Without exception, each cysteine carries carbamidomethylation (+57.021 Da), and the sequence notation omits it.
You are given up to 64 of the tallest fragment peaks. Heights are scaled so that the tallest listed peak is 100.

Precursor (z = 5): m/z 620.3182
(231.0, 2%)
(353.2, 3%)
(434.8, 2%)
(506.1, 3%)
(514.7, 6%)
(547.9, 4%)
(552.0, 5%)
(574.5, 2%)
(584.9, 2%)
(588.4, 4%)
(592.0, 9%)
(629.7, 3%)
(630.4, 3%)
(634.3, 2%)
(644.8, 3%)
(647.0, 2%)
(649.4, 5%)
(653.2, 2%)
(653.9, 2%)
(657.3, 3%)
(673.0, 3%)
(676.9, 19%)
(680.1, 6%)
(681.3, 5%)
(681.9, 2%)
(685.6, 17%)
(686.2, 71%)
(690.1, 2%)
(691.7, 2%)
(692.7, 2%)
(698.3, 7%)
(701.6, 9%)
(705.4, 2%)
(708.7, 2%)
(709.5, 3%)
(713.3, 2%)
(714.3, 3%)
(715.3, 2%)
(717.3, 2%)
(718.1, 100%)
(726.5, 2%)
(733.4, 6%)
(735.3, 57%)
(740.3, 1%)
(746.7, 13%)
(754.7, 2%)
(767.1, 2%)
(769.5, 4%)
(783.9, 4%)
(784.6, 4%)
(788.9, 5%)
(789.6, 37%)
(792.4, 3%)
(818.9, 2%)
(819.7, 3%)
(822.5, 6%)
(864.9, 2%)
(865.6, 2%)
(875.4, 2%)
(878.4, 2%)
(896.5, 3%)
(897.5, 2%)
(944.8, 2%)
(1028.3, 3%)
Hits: {"DDFQKVYFPAHIVEQVSPEKFKFEAV": "90%"}
Molecular formula: C147H213N33O41
Monoisotopic mass: 3096.5597 Da
Precursor error: -1.6 ppm
Matched intensity: 5%
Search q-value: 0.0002
Source protein: Fatty acid synthase subunit beta (fas1, Q9UUG0)
Location: 887-912
Protein's organism: Schizosaccharomyces pombe
Order taken from the database: F3-Q4, K5-V6, P9-H11, I12-V13, E14-V26
Interpreted peaks: y13++ at 769.5, y15++ at 875.4, y18++ at 1028.3, b2 at 231.0, b4 at 506.1, b6 at 733.4, b7 at 896.5, b7 iso1 at 897.5

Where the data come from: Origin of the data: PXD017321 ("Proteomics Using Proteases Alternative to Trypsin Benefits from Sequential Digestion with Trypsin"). Material from Schizosaccharomyces pombe OY26 was analysed. Acquisition details: instrument LTQ Orbitrap Elite, fragmentation CID. MS2 resolution: low (0.5 m/z tolerance).